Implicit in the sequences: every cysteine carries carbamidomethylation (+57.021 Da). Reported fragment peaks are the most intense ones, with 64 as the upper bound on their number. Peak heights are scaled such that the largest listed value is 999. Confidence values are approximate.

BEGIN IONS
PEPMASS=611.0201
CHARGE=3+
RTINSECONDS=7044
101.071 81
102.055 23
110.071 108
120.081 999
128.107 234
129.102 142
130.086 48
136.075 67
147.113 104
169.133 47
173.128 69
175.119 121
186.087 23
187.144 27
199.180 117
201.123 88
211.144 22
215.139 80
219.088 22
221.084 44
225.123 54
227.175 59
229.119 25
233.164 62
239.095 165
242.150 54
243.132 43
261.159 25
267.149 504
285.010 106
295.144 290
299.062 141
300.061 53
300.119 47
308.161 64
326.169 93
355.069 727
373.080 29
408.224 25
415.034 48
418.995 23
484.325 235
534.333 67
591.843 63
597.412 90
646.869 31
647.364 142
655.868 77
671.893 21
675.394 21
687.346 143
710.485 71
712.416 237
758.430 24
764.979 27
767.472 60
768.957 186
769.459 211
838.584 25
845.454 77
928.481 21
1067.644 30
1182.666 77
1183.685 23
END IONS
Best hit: FFILQDGGDKLLPVLR [99%]
Molecular formula: C87H139N21O22
Theoretical neutral mass: 1830.0404 Da
Precursor error: -1.0 ppm
Bonds covered: 10 of 15
Source protein: Zinc finger, C3H1-type containing (Zfc3h1, B2RT41)
Species: Mus musculus
Precursor neutral mass: 1830.038 Da
Residues the ladder does not order: G7-D9, P13-L15
Ions assigned:
mz,ion
175.119,y1
484.325,y4
597.412,y5
710.485,y6
838.584,y7
1067.644,y10
534.333,y10^2
1182.666,y11
591.843,y11^2
655.868,y12^2
712.416,y13^2
768.957,y14^2
295.144,b2
408.224,b3
646.869,y12-H2O^2
647.364,y12-NH3^2
267.149,a2
199.180,internal-IL-CO
211.144,internal-LP
227.175,internal-IL
233.164,internal-FI-CO
242.150,internal-LQ
261.159,internal-FI
101.071,immonium Q
120.081,immonium F
769.459,y14^2 isotope

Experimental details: The specimen is from Mus musculus. Conditions of this sample: strain: E14 embryonic stem cells; material: nuclear extract; genotype: endogenous N-terminal FLAG-HA-tagged Kat6b; treatment: FLAG affinity purification, bait KAT6B; extract: anti-FLAG pull-down eluate, in-gel trypsin digest. The protease used was trypsin. Instrument: Orbitrap Fusion Lumos (fragmentation by HCD).